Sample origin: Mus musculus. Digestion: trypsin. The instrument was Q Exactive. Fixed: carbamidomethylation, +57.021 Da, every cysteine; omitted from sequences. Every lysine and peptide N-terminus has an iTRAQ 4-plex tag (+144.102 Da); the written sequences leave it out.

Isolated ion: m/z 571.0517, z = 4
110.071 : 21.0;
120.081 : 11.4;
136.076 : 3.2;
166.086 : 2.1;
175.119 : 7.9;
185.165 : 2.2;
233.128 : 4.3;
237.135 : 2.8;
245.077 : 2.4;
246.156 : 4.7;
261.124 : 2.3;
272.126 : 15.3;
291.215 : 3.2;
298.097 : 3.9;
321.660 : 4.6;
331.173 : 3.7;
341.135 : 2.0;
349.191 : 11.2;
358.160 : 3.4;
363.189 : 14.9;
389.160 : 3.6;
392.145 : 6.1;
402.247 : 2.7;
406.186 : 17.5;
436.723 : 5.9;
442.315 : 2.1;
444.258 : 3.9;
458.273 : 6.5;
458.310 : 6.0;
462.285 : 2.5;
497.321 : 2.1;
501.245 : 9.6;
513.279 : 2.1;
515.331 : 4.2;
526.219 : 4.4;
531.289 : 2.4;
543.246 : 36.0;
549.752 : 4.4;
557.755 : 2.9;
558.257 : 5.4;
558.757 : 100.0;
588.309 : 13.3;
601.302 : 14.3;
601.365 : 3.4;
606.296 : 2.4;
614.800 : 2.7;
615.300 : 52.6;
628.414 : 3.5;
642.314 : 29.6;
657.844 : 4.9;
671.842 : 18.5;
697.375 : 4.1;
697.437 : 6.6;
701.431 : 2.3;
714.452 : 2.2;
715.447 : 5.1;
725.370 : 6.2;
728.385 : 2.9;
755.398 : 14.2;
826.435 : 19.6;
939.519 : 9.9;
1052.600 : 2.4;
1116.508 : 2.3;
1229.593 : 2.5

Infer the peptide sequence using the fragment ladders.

Precursor m/z = 571.0517, charge = 4+, neutral mass = 2280.178 Da.

y series | from C-terminus | start H2O + H+ (19.018):
y1 175.119: +156.101 = R
y2 246.156: +71.037 = A
y3 406.186: +160.030 = C(+57.02)
y4 543.246: +137.060 = H
y5 642.314: +99.068 = V
y6 755.398: +113.084 = L/I
y7 826.435: +71.037 = A
y8 939.519: +113.084 = L/I
y9 1052.600: +113.081 = L/I
Gap from the last y ion to MH+: 1228.58 = unidentified residues

b series, N-terminal end first, starting from the mass of a proton (1.007):
b? 331.173: +330.166 = perhaps W, or A + D, or E + G, after taking off the terminal +144.10 (order unknown)
b? 444.258: +113.085 = L/I
b? 531.289: +87.031 = S
b? 588.309: +57.020 = G
b? 725.370: +137.061 = H
b? 1116.508: +391.138 = unidentified residues
b? 1229.593: +113.085 = L/I

That gives [330.166]LSGH[391.138]LLLALVHCAR; these steps do not settle the rest. Any L could be I.

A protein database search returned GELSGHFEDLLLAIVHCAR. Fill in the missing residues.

The gap of 330.166 is [iTRAQ4plex]-GE, calculated 330.166.
The gap of 391.138 is FED, calculated 391.138.
The peptide's calculated mass is 2280.181 Da.

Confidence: 99%
Interpreted peaks: 110.071 = H immonium, 120.081 = F immonium, 175.119 = y1, 237.135 = int. VH, 245.077 = int. ED, 246.156 = y2, 272.126 = y4^2, 298.097 = int. HC, 321.660 = y5^2, 331.173 = b2, 358.160 = int. EDL, 363.189 = b6^2, 389.160 = y3-NH3, 392.145 = int. FED, 406.186 = y3, 436.723 = b7^2, 444.258 = b3, 501.245 = b8^2, 513.279 = b4-H2O, 526.219 = y4-NH3, 531.289 = b4, 543.246 = y4, 549.752 = b9-H2O^2, 558.757 = b9^2, 588.309 = b5, 606.296 = b10-H2O^2, 615.300 = b10^2, 642.314 = y5, 671.842 = b11^2, 697.375 = a6, 725.370 = b6, 728.385 = b12^2, 755.398 = y6, 826.435 = y7, 939.519 = y8, 1052.600 = y9, 1116.508 = b9, 1229.593 = b10